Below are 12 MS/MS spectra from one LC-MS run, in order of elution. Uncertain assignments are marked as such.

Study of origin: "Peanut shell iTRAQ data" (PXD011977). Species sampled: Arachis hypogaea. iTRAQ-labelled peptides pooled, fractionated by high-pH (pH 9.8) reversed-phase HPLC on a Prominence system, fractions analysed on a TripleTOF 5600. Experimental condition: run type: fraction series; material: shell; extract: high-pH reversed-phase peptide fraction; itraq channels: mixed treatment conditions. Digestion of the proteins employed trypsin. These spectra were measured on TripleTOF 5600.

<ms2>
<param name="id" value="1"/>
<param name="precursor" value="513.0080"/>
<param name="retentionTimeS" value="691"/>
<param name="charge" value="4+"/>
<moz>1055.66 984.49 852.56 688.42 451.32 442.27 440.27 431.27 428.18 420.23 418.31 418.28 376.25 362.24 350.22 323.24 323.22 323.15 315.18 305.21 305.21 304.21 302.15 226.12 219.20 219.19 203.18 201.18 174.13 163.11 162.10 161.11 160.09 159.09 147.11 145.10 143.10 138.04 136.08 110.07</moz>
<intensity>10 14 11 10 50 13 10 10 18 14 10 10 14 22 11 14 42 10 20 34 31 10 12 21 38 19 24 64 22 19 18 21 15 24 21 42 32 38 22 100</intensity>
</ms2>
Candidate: no peptide assigned

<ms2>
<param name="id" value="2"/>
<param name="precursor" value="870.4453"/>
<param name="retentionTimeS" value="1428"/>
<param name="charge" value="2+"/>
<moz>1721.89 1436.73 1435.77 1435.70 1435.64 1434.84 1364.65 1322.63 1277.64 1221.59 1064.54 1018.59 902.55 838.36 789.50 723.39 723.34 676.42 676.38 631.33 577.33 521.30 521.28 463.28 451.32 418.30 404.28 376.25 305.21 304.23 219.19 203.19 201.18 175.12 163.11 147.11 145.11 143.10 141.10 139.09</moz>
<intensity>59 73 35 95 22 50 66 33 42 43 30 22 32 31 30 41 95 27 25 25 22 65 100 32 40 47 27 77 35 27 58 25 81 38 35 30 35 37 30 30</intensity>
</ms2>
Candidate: (+304.21)-ASNVLLDSDFQAR [very high]
Interpreted peaks: 175.12: y1, 305.21: tag ion, 376.25: b1, 463.28: b2, 521.28: y4, 577.33: b3, 676.38: b4, 723.34: y6, 789.50: b5, 838.36: y7, 902.55: b6, 1064.54: y9, 1277.64: y11, 1364.65: y12

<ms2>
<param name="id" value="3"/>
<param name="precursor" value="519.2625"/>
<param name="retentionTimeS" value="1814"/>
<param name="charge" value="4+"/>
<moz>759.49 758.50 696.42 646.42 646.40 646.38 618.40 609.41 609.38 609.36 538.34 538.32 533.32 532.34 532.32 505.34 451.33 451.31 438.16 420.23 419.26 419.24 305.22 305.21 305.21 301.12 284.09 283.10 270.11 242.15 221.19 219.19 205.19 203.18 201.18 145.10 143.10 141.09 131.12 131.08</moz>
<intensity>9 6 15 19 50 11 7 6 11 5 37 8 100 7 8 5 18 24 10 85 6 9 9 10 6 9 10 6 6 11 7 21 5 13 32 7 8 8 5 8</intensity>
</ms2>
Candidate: no reliable match

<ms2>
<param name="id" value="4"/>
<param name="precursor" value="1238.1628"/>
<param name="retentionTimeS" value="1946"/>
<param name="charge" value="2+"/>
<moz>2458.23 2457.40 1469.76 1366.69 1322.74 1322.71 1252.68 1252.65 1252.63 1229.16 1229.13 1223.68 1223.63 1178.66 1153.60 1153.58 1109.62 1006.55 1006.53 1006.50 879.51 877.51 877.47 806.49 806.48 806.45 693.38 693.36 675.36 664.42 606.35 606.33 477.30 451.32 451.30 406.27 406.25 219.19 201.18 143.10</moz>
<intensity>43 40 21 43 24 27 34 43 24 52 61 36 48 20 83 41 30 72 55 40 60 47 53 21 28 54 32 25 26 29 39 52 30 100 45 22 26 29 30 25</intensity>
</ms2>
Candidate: (+304.21)-NM(+15.99)LVTVC(+57.02)NNAMETLIK(+304.21) [low]; or (+304.21)-TAENFRALC(+57.02)TGEK(+304.21)GVGR via the M+1 peak [very low]
More than one sequence is compatible with the scan.
Interpreted peaks (best match): 451.32: y1, 879.51: b5, 1109.62: y7, 1223.68: y8, 1229.16: precursor-H2O++, 1252.63: b8, 1366.69: b9

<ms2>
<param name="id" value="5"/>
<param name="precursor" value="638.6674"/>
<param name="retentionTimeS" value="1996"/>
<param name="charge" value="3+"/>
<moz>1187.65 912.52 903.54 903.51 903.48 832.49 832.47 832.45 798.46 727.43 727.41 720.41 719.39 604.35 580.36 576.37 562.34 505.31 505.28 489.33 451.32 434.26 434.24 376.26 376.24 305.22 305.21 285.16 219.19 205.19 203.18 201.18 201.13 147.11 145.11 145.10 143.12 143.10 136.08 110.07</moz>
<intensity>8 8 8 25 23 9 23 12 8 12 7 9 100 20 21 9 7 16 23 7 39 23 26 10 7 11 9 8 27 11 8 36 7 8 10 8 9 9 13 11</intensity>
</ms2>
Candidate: unidentified

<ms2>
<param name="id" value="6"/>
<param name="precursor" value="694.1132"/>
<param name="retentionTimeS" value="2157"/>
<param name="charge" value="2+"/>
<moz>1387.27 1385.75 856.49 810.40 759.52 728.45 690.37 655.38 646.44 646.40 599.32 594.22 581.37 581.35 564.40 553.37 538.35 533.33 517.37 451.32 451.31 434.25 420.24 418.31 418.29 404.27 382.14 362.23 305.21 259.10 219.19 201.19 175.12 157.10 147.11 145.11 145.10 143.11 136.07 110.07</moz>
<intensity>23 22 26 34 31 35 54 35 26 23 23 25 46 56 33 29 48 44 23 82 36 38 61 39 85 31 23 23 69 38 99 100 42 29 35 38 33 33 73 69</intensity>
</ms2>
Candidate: unidentified

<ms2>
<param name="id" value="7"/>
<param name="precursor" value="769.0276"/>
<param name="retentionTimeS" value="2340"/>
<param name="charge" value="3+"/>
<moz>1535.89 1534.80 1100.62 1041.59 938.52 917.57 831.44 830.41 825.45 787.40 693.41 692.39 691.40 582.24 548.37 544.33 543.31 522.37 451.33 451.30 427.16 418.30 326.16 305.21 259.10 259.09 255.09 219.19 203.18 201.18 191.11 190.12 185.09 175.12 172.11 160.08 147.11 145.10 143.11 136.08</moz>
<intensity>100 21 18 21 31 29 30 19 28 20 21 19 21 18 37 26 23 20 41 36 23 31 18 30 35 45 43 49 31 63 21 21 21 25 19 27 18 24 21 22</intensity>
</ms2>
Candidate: unassigned

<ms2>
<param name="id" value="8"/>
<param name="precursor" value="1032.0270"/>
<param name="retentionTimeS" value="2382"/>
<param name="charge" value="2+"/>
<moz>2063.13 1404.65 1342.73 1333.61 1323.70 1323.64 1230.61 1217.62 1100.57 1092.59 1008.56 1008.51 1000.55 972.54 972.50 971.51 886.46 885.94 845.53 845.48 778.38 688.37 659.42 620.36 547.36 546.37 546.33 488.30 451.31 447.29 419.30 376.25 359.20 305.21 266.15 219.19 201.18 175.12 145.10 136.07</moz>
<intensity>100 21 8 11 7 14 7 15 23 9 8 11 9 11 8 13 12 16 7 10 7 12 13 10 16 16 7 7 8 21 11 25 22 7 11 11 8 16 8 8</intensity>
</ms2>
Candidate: not identified

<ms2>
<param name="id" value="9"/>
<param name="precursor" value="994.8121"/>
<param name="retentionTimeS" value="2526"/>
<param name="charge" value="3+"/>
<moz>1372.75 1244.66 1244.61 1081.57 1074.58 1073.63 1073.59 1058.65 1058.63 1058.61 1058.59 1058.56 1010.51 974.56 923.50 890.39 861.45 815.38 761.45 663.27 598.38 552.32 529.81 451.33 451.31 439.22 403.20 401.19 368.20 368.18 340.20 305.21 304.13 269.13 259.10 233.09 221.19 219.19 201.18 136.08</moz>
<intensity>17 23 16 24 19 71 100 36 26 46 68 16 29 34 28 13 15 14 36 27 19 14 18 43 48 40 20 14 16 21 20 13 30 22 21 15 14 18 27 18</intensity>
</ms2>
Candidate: unidentified

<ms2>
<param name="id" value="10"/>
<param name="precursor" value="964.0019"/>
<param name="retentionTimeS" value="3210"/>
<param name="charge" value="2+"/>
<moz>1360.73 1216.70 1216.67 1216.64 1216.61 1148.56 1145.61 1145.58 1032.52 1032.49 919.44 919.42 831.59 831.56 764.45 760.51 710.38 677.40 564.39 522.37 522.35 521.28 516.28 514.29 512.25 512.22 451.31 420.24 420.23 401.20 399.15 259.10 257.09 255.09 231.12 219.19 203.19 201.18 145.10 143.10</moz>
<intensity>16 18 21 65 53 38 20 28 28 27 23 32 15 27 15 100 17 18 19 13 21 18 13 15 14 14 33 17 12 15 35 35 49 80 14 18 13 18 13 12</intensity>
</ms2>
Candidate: no reliable match

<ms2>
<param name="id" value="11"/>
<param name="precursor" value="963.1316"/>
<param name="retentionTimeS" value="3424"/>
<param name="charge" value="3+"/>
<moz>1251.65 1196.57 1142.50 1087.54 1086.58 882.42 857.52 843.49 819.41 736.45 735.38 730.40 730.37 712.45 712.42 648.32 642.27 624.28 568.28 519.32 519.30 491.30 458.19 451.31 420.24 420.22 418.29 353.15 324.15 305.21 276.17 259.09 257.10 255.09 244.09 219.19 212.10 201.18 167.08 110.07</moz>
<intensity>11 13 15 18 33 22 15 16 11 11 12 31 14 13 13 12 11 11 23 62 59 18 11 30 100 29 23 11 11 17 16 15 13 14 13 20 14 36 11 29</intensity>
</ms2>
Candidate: (+42.01)-AGTGETTMTHLPPEILTNVFSAVSDTR [high]
Interpreted peaks: 110.07: immonium H, 276.17: y2, 458.19: b5, 642.27: b7-H2O, 648.32: y6, 735.38: y7, 882.42: y8, 1142.50: b11, 1196.57: y11

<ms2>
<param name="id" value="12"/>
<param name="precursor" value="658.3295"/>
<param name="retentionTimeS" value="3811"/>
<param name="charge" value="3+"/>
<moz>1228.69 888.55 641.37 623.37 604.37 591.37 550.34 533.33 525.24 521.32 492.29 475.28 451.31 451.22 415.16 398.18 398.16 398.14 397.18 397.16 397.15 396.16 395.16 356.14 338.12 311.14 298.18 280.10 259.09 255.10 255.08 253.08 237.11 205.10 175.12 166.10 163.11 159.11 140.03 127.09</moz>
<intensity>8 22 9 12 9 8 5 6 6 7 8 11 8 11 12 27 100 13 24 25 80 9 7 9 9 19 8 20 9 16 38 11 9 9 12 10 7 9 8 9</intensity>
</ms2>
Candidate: not identified